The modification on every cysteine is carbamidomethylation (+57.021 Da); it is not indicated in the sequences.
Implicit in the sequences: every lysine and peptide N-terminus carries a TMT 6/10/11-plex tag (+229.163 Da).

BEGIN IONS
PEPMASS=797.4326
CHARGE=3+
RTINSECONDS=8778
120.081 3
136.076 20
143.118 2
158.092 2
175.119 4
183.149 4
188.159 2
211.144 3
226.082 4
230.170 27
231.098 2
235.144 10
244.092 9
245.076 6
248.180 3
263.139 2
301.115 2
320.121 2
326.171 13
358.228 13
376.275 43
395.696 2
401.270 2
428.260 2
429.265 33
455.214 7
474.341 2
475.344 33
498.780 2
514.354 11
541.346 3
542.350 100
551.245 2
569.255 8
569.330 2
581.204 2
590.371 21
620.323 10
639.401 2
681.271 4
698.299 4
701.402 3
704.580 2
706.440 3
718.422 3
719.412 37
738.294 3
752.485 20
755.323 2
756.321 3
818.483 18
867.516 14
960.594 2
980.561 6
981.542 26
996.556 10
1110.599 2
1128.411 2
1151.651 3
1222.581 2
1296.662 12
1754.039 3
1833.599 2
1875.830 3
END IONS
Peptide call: QAIPLDENEGIYVQ(deam)DVK (almost certain)
Calculated mass: 2389.2783 Da | Backbone bonds with an ion: 16 of 16 | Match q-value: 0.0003 | Species: Homo sapiens
Marked peaks:
immonium Y	136.076
internal IP-CO	183.149
internal IP	211.144
internal EN-H2O	226.082
tag ion	230.170
internal YV-CO	235.144
internal EN	244.092
internal DE	245.076
internal YV	263.139
internal NEG	301.115
internal PLD	326.171
b1	358.228
y1	376.275
a2	401.270
b2	429.265
internal PLDE	455.214
y2	475.344
a3	514.354
b3	542.350
internal PLDEN	569.255
y3	590.371
b4	639.401
internal PLDENE	698.299
y4-H2O	701.402
y4	719.412
b5	752.485
y5	818.483
b6	867.516
y6	981.542
b7	996.556
b8	1110.599
y8	1151.651
b10	1296.662

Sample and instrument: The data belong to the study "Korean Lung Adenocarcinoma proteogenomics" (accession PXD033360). Species: Homo sapiens. Conditions of this sample: material: lung tissue; clinical group: never-smoker lung adenocarcinoma without EGFR or ALK alteration; extract: tryptic peptides, high-pH reversed-phase fraction, global proteome; fraction: 12. The enzyme used for digestion was trypsin. Instrument: Q Exactive; fragmentation: HCD.